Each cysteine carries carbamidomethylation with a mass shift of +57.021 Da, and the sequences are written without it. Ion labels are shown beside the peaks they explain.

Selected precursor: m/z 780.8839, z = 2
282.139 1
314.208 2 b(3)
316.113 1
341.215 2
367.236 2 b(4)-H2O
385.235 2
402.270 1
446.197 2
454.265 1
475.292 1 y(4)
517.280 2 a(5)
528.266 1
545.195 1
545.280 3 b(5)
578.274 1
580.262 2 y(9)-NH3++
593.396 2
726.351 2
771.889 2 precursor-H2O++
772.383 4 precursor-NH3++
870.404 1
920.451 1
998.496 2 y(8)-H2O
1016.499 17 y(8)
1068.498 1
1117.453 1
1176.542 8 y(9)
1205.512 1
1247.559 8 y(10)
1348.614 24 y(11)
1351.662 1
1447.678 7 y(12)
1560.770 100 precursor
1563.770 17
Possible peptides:
1) IVTACPHCFNTLK	99%
Modified residues: only the fixed ones; Chemical formula: C68H109N19O19S2; Intensity explained: 81%; Backbone bonds with an ion: 6 of 12

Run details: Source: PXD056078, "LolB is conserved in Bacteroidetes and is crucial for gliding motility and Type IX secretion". The origin of the sample is Flavobacterium johnsoniae. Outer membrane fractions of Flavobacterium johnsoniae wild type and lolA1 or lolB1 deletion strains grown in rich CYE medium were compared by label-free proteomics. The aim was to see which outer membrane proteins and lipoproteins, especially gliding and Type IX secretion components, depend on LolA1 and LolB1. Protein cleavage by trypsin. The instrument was timsTOF Pro.